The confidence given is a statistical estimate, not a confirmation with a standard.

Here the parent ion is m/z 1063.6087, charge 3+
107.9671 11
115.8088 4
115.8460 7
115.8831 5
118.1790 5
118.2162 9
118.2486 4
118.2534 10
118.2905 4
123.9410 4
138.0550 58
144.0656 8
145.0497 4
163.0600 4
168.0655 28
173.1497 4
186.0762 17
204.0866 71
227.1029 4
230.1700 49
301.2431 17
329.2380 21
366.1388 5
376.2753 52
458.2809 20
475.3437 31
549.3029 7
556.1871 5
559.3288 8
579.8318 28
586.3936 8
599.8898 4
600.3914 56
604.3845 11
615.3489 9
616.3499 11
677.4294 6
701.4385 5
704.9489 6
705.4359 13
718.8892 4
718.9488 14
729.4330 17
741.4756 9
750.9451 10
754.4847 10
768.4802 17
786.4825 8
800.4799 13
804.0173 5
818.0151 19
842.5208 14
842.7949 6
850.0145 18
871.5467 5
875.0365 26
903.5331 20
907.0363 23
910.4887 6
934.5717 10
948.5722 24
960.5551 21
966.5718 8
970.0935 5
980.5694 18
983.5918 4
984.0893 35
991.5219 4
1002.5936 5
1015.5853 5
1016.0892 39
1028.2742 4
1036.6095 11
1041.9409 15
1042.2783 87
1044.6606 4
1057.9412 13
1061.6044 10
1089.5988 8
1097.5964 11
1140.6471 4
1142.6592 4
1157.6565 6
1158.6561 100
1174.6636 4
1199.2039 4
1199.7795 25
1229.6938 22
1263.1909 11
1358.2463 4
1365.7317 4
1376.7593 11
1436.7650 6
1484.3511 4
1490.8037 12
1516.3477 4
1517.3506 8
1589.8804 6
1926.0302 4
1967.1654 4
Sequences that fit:
1) [TMT6plex]-VETGILK[TMT6plex]PGM[Oxidation]VVNFAPTGPTTEVK[TMT6plex] (confidence 0.99)
Calculated mass: 3187.8135 Da
Bond coverage: 21 of 23
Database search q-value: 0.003
From protein: Elongation factor 1-alpha (A0A2D1N515)
Position in protein: 267-290
Neutral mass: 3187.804 Da
Residues whose order the peaks leave open: P8-G9, P19-T20
Explained peaks: cleaved tag at 230.17, a1 at 301.24, b1 at 329.24, y1 at 376.28, b2 at 458.28, y2 at 475.34, b3 at 559.33, y9^2+ at 579.83, b7^2+ at 600.39, y3 at 604.38, y10^2+ at 615.35, b4 at 616.35, b9^2+ at 677.43, a5 at 701.44, y4 at 705.44, b5 at 729.43, b10^2+ at 750.95, b11^2+ at 800.48, b6 at 842.52, b12^2+ at 850.01, y6 at 903.53, b13^2+ at 907.04, y7 at 960.56, b14^2+ at 980.57, b15^2+ at 1016.09, parent-CH4SO^3+ at 1042.28, parent-NH3^3+ at 1057.94, y8 at 1061.60, y9-H2O at 1140.65, y9 at 1158.66, b7 at 1199.78, y10 at 1229.69, y11 at 1376.76, y12 at 1490.80, y13 at 1589.88, b15-CH4SO at 1967.17

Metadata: The origin of the sample is Eriocheir sinensis. Sample details: material: androgenic gland. Proteins were subjected to digestion with trypsin. For these measurements the instrument was Q Exactive HF and fragmentation was done by HCD.